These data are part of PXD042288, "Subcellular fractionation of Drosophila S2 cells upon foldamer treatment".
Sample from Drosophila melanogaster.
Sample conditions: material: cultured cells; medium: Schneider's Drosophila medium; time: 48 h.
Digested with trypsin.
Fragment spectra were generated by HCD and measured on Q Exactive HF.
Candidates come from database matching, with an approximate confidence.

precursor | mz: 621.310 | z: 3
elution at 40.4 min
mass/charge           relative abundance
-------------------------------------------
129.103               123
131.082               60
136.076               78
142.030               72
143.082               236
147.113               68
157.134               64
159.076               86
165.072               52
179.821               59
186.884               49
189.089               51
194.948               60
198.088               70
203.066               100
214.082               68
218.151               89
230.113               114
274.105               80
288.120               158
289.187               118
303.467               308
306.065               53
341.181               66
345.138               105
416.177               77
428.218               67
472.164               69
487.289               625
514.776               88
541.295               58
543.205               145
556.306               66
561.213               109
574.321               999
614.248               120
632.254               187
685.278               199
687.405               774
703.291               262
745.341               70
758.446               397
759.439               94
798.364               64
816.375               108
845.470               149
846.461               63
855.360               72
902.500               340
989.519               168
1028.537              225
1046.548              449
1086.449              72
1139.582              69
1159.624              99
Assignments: y1-H2O (129.103), AS-CO internal (131.082), b2 (143.082), y1 (147.113), AS internal (159.076), SD internal (203.066), y2 (218.151), b3 (230.113), ASD internal (274.105), ASE internal (288.120), y3 (289.187), PTAA internal (341.181), b4 (345.138), b5 (416.177), y5 (487.289), y12-H2O²⁺ (514.776), y6-H2O (556.306), y6 (574.321), b7-H2O (614.248), b7 (632.254), b8-H2O (685.278), y7 (687.405), b8 (703.291), y8 (758.446), b9-H2O (798.364), b9 (816.375), y9 (845.470), y10 (902.500), y11 (989.519), y12-H2O (1028.537), y12 (1046.548), y13 (1159.624)
Proposed sequence: AASDASEALGSGSALSPTAAK (confidence 99%)
Monoisotopic mass: 1860.9065 Da | Measured neutral mass: 1860.908 Da | Stretches of unproven order: S6-E7, P17-T18